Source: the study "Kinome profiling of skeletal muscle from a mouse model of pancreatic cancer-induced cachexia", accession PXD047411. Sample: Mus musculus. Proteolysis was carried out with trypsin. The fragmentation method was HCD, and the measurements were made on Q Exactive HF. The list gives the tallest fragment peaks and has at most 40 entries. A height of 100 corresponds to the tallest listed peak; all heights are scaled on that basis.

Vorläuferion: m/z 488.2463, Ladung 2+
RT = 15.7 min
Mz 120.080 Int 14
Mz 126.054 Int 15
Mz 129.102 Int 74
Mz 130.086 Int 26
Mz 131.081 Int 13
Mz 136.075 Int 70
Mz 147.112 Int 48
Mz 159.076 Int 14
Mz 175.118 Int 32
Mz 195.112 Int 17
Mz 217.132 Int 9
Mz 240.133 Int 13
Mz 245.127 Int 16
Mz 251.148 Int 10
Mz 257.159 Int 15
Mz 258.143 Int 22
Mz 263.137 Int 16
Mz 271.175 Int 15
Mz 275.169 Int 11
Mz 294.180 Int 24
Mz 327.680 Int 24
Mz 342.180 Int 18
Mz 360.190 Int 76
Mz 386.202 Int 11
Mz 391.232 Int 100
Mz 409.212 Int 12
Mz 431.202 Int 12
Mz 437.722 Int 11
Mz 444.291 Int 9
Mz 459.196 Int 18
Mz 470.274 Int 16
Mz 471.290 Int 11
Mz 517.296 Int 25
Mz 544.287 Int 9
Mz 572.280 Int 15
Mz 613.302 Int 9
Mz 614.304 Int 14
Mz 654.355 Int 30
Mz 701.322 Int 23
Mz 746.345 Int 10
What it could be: {"TGYHLEQK": "confident"}
Precursor error: -4.2 ppm
Explained intensity: 53%
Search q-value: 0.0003
From protein: Titin (Ttn, A2ASS6)
Protein positions: 26326-26333
Taxon: Mus musculus
Cleavage: one end was not made by the enzyme
Residues whose order the peaks leave open: none
Peak assignments: 129.102 y1-H2O, 136.075 imm(Y), 147.112 y1, 654.355 y5, 130.086 y1-NH3, 517.296 y4, 327.680 y5++, 701.322 b6, 258.143 y2-NH3, 459.196 b4, 257.159 y2-H2O, 572.280 b5, 159.076 b2, 131.081 a2, 409.212 y6++, 431.202 a4, 437.722 y7++, 275.169 y2, 386.202 y3-H2O, 251.148 int. HL, 544.287 a5